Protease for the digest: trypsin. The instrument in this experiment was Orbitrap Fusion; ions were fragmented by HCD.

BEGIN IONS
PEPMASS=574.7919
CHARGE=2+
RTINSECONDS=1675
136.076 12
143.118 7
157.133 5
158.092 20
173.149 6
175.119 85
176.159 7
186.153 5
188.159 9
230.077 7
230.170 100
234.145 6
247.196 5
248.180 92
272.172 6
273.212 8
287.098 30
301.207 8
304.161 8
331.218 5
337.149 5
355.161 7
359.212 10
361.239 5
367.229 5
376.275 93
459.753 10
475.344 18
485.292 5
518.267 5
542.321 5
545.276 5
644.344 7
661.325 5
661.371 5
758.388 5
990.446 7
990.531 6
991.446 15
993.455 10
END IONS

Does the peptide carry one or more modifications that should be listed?
Yes. What should be reported: a TMT 6/10/11-plex tag on the N-terminus.

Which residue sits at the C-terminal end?
Arginine [R].

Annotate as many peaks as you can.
[(158.092, "y1-NH3"), (175.119, "y1"), (230.170, "intact tag"), (304.161, "y2"), (331.218, "a1"), (359.212, "b1"), (545.276, "b3"), (644.344, "b4"), (661.325, "y6"), (758.388, "b5")]

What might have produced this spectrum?
[TMT6plex]-EEGVNSER 99%

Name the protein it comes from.
Phosphoribosylformylglycinamidine synthase (Pfas, P35421), residues 1092 to 1099.

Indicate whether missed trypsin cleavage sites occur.
None were missed.

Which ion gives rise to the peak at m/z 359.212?
The identity of the m/z 359.212 peak is b1: the first residue (E), charge 1+.